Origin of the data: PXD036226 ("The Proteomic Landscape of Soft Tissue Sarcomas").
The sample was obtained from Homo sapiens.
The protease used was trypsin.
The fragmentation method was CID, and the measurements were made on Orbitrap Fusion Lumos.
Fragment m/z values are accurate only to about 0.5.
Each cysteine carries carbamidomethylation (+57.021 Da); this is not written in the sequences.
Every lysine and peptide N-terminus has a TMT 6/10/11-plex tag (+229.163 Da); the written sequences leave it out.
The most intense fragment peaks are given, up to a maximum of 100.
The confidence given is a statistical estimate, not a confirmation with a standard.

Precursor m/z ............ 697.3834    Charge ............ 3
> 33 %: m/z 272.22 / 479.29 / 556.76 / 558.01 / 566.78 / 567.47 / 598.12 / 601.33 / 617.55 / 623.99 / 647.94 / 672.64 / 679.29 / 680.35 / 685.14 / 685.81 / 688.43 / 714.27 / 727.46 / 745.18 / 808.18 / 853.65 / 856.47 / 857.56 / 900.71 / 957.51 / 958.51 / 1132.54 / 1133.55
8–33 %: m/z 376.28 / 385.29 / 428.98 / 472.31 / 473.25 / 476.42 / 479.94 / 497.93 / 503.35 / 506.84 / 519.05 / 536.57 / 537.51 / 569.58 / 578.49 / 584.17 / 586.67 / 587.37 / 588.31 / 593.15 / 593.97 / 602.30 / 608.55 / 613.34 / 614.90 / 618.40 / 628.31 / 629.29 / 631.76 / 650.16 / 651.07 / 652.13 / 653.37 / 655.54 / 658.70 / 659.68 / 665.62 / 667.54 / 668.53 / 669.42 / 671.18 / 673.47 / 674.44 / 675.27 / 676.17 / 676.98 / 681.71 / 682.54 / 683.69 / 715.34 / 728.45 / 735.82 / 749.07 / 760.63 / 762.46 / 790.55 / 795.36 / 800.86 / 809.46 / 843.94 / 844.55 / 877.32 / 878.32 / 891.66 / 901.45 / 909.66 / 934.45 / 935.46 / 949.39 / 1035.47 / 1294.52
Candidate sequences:
  LDGLVETPTGYIESLPR at M+1, probability 55%
Measured neutral mass: 2089.128 Da (M+1 peak)
Fragment ions: b7 957.51, y10++ 566.78, b11++ 688.43, y2 272.22, b11-H2O++ 679.29, b6 856.47, y10 1132.54, b7 iso1 958.51, b5 727.46, y6 714.27, b12++ 745.18, y10 iso1 1133.55, y11++ 617.55, b6 iso1 857.56, y5 601.33, b4 628.31, y3 385.29, b13++ 809.46, y7 877.32, y4 472.31, b15++ 909.66, b5 iso1 728.45, y6 iso1 715.34, y5 iso1 602.30, y9 1035.47, y7 iso1 878.32, y8 934.45, b4 iso1 629.29, b14-H2O++ 843.94, b9++ 578.49